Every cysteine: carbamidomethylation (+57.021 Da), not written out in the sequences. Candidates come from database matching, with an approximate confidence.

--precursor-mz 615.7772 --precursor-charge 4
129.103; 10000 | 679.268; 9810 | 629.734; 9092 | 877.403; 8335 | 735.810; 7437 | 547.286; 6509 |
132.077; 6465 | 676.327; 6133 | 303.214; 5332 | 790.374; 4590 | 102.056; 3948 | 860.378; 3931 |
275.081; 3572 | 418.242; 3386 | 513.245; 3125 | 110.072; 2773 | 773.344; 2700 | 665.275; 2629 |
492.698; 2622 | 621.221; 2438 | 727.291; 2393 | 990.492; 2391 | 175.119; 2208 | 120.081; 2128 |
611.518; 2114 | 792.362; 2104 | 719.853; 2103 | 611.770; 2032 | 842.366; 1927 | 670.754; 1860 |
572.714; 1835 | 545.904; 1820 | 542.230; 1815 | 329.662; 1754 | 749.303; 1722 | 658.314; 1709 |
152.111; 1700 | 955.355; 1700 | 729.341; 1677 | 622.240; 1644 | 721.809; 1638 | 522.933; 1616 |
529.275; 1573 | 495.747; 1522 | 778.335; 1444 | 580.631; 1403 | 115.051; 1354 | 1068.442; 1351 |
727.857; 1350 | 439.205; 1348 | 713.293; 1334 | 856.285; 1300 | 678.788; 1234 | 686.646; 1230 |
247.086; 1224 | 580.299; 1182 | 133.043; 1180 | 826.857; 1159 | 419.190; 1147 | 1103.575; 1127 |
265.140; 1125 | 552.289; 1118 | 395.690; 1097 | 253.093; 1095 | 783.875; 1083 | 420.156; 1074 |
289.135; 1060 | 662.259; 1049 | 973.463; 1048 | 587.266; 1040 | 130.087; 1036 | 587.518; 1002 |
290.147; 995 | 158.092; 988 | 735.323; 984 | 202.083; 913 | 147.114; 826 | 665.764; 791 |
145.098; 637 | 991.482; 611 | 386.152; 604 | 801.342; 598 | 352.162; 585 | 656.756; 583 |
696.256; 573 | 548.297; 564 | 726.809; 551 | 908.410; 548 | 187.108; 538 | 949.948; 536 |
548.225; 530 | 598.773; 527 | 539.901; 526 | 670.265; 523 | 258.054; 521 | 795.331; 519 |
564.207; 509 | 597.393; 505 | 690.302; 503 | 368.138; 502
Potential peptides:
1. NCKCGQEEHDVLLSNEEDRK (0.99)
Monoisotopic mass: 2459.0805 Da
Mass error: -0.3 ppm
Intensity explained: 67%
From protein: Testin (TES, Q9UGI8)
Location: 43-62
Species: Homo sapiens
Precursor neutral mass: 2459.080 Da
Order taken from the database: C4-D10
Peak annotations:
mz,ion
102.056,imm. E
110.072,imm. H
129.103,y1-18
130.087,y1-17
133.043,imm. C(cam)
147.114,y1
152.111,y2^2
202.083,int(SN)
247.086,a2
253.093,int(HD)
258.054,b2-17
265.140,y4-18^2
275.081,b2
289.135,int(CK)
303.214,y2
329.662,y5-18^2
352.162,int(HDV)
386.152,b3-17
395.690,y6^2
418.242,y3
420.156,b10^3
439.205,y7^2
495.747,y8^2
529.275,y4-18
547.286,y4
552.289,y9^2
587.266,y19^4
587.518,y19^4 M+1
611.518,p-17^4
611.770,p-17^4 M+1
621.221,b10-17^2
629.734,b10^2
658.314,y5-18
670.265,b11-18^2
670.754,b11-17^2
676.327,y5
679.268,b11^2
686.646,y17^3
726.809,b12-18^2
727.291,b12-17^2
729.341,y18^3
735.810,b12^2
773.344,y6-17
783.875,y13-17^2
790.374,y6
826.857,b14-18^2
860.378,y7-17
877.403,y7
973.463,y8-17
990.492,y8
1103.575,y9

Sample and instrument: The sample under study is from Homo sapiens. For digestion, trypsin was used. Fragmentation: HCD.